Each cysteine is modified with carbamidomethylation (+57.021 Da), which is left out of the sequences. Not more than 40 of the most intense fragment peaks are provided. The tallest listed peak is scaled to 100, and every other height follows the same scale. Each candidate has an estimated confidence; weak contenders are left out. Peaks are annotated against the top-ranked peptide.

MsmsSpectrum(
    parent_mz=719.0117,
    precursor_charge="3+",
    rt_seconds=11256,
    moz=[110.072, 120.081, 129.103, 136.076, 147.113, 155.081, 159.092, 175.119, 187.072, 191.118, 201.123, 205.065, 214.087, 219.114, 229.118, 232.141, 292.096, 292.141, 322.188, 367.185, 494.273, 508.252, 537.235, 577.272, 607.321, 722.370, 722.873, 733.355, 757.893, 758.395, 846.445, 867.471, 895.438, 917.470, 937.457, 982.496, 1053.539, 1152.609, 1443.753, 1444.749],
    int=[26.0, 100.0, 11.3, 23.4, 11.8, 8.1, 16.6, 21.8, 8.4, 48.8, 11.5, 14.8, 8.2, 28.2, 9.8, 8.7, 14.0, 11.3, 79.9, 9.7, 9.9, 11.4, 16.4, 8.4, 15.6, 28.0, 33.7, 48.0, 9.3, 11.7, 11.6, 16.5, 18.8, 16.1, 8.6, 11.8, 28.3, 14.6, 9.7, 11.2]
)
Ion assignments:
| m/z | ion |
|---|---|
| 175.119 | y1 |
| 322.188 | y2 |
| 508.252 | y4 |
| 607.321 | y5 |
| 867.471 | y7 |
| 982.496 | y8 |
| 1053.539 | y9 |
| 1152.609 | y10 |
| 1443.753 | y13 |
| 722.370 | y13++ |
| 757.893 | y14++ |
| 895.438 | y17++ |
| 219.114 | b2 |
| 191.118 | a2 |
| 155.081 | int(PG) |
| 187.072 | int(AD) |
| 205.065 | int(M[Oxidation]G) |
| 292.096 | int(M[Oxidation]GS) |
| 292.141 | int(PGH) |
| 577.272 | int(PGHVAD) |
| 110.072 | imm H |
| 120.081 | imm F |
| 722.873 | y13++ 13C |
| 758.395 | y14++ 13C |
| 1444.749 | y13 13C |
Best candidate: AFM[Oxidation]GSMAPGHVADFLVADFR (95%)
Modifications: oxidation on M3 | Cleavages seen: 12 of 19 | Source protein: Ketohexokinase (KHK, P50053) | Residues: 58-77 | Species: Homo sapiens | Measured neutral mass: 2154.013 Da | Order taken from the database: A1-F2, G4-M6, P8-H10, F14-L15, A17-D18

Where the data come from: The sample was sourced from Homo sapiens. Sample conditions: method: Q Exactive, LC-MS/MS. MS2 fragmentation method: HCD.